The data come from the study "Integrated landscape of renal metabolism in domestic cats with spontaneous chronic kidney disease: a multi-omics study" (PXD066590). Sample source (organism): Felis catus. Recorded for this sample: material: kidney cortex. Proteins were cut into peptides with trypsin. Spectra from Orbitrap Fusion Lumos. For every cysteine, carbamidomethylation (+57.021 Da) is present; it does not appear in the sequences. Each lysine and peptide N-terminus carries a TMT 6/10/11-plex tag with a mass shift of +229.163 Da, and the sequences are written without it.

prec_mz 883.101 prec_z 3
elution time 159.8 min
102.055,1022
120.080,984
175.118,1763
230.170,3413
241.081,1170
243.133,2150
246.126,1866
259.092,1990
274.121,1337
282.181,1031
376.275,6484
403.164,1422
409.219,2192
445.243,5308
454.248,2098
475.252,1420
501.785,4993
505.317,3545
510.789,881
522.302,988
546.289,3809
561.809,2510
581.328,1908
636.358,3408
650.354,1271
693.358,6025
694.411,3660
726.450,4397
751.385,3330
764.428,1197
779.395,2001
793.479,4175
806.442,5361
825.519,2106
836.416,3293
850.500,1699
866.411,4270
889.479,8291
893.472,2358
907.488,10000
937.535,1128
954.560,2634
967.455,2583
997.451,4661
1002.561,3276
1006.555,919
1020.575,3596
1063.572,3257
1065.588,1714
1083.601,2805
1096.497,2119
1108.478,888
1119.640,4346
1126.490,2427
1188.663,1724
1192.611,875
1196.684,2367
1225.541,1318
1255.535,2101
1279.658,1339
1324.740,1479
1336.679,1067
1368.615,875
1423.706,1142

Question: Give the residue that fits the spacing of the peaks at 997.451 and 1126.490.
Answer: The distance between the peaks is 129.039, which fits the residue mass of glutamate (E), 129.043.

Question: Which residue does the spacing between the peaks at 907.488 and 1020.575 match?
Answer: gap=113.087; residue=leucine or isoleucine (L/I); residue mass=113.084

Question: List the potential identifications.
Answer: NMAFLTIVCLEEMDDMEK 99%

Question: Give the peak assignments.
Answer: imm. E = 102.055, imm. F = 120.080, cleaved tag = 230.170, internal EE-H2O = 241.081, internal LE = 243.133, internal CL-CO = 246.126, internal EE = 259.092, internal CL = 274.121, y1 = 376.275, internal CLE = 403.164, b2 = 475.252, y2 = 505.317, b3 = 546.289, y3 = 636.358, b4 = 693.358, y4 = 751.385, b5 = 806.442, y5 = 866.411, b6-H2O = 889.479, b6 = 907.488, y6 = 997.451, b7-H2O = 1002.561, b7 = 1020.575, y7-H2O = 1108.478, b8 = 1119.640, y7 = 1126.490, y8 = 1255.535, y9 = 1368.615
Apparently also in the isolation window: FCLEGMEESGSEGLEELIFSR, 3+, precursor 883.42. Ions: y1 = 175.118, y3 = 409.219, y4 = 522.302, b3 = 650.354, y6 = 764.428, b4 = 779.395, b5 = 836.416, y7 = 893.472, b6 = 967.455, y8 = 1006.555, y9 = 1063.572, b7 = 1096.497, y10 = 1192.611, b8 = 1225.541, y11 = 1279.658, y12 = 1336.679, y13 = 1423.706